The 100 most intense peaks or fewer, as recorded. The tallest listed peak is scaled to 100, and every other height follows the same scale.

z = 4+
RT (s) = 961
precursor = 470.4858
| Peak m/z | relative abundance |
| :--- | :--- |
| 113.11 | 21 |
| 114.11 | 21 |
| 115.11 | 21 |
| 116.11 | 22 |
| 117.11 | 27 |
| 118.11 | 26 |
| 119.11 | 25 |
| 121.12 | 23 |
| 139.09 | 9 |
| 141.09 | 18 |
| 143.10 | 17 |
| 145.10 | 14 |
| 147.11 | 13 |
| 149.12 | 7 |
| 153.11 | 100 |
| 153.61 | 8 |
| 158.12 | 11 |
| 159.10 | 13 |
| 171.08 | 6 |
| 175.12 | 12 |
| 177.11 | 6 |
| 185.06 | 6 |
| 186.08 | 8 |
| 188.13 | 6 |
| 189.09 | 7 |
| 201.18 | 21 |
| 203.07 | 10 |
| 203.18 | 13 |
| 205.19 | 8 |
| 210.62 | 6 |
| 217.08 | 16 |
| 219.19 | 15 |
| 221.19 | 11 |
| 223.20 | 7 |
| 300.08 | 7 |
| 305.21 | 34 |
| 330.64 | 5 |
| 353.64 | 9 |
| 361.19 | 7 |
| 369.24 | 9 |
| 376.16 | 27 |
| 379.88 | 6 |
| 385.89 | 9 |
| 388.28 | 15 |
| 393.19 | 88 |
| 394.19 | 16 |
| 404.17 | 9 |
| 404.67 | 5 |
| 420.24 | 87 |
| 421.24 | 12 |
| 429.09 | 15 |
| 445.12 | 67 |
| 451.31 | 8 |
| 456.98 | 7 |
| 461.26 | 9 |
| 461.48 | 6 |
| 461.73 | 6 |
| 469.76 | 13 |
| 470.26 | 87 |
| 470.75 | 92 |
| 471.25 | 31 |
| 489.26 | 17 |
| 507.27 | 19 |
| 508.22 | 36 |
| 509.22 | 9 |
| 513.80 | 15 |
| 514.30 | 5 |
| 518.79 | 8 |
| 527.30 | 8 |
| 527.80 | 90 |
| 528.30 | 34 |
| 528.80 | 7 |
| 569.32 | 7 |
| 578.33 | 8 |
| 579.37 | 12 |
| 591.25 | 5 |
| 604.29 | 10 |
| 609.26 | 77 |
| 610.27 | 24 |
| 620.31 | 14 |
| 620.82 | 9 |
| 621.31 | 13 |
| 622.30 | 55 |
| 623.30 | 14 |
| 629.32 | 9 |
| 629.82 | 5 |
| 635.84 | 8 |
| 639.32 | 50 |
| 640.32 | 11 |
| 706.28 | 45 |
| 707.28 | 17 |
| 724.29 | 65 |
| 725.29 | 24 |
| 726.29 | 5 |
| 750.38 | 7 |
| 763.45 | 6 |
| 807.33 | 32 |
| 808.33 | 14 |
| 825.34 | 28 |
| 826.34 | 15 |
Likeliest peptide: (+304.21)-DSDK(+304.21)TDTDW(+31.99)R (fairly high, 90%)
Modifications: an iTRAQ 8-plex tag on the N-terminus, an iTRAQ 8-plex tag on K4 and dioxidation on W9
Formula: C64[13C]14H123N21[15N]2O30
Precursor error: -4.0 ppm
Explained intensity: 60%
Bonds covered: 9 of 9
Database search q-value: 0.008
Measured neutral mass: 1877.914 Da
What each peak is:
527.80,b_4^2
393.19,y_2
420.24,b_1
609.26,y_4
724.29,y_5
622.30,b_3
706.28,y_5-H2O
508.22,y_3
305.21,whole tag
528.30,b_4^2 iso1
807.33,y_6-H2O
825.34,y_6
117.11,reporter
376.16,y_2-NH3
118.11,reporter
119.11,reporter
610.27,y_4 iso1
725.29,y_5 iso1
121.12,reporter
116.11,reporter
113.11,reporter
115.11,reporter
114.11,reporter
507.27,b_2
707.28,y_5-H2O iso1
489.26,b_2-H2O
394.19,y_2 iso1
217.08,TD internal
826.34,y_6 iso1
808.33,y_6-H2O iso1
620.31,y_7-H2O^2
623.30,b_3 iso1
621.31,y_7-H2O^2 iso2
175.12,y_1
421.24,b_1 iso1
203.07,SD internal
604.29,b_3-H2O
620.82,y_7-H2O^2 iso1
629.32,y_7^2
509.22,y_3 iso1
353.64,y_5-H2O^2
404.17,y_6-H2O^2
635.84,b_6^2
518.79,b_4-H2O^2
578.33,b_5^2
528.80,b_4^2 iso2
189.09,TD-CO internal
569.32,b_5-H2O^2
185.06,SD-H2O internal
629.82,y_7^2 iso1
404.67,y_6-H2O^2 iso1
726.29,y_5 iso2
591.25,y_4-H2O

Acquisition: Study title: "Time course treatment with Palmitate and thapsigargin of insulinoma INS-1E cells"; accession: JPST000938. Origin (species): Rattus rattus. The sample was digested using trypsin. Acquisition details: instrument LTQ Orbitrap Velos, fragmentation HCD.